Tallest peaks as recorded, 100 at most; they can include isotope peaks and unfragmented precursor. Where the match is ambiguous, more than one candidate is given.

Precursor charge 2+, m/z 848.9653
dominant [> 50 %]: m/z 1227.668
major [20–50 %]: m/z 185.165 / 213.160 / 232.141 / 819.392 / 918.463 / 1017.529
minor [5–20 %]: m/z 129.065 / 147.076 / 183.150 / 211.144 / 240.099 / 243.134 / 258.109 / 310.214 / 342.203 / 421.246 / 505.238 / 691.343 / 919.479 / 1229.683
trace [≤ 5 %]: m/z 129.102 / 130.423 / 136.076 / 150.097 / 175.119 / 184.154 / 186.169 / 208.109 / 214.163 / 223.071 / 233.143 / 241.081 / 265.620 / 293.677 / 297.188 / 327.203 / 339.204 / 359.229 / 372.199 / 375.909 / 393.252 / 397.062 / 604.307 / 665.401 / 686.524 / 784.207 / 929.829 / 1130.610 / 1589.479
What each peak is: 175.119 -> y1, 232.141 -> y2, 505.238 -> y5, 604.307 -> y6, 691.343 -> y7, 819.392 -> y8, 918.463 -> y9, 1017.529 -> y10, 1130.610 -> y11, 1227.668 -> y12, 213.160 -> b2, 342.203 -> b3, 185.165 -> a2, 183.150 -> internal-PI-CO, 211.144 -> internal-PI, 240.099 -> internal-EQ-H2O, 243.134 -> internal-LE, 258.109 -> internal-EQ, 310.214 -> internal-PIV, 327.203 -> internal-VVQ, 339.204 -> internal-QPI, 184.154 -> internal-PI-CO iso1, 186.169 -> a2 iso1, 214.163 -> b2 iso1, 233.143 -> y2 iso1
Match: VLEQPIVVQSVGTDGR, probability 99%
Modifications: none
Formula: C73H125N21O25
Monoisotopic mass: 1695.9155 Da
Intensity explained: 85%
Backbone bonds with an ion: 12 of 15
Protein match: Large ribosomal subunit protein mL37 (Mrpl37, Q921S7)
Protein positions: 335-350
Organism: Mus musculus
Measured neutral mass: 1695.916 Da
Residues the ladder does not order: V1-L2, G12-D14

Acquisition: Biological source: Mus musculus. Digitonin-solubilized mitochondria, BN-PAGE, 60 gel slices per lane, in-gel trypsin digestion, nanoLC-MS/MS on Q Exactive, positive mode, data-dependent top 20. Protease used: trypsin. What were the spectra measured on? Q Exactive. Charge deconvolution was applied to those fragments whose charge was readable.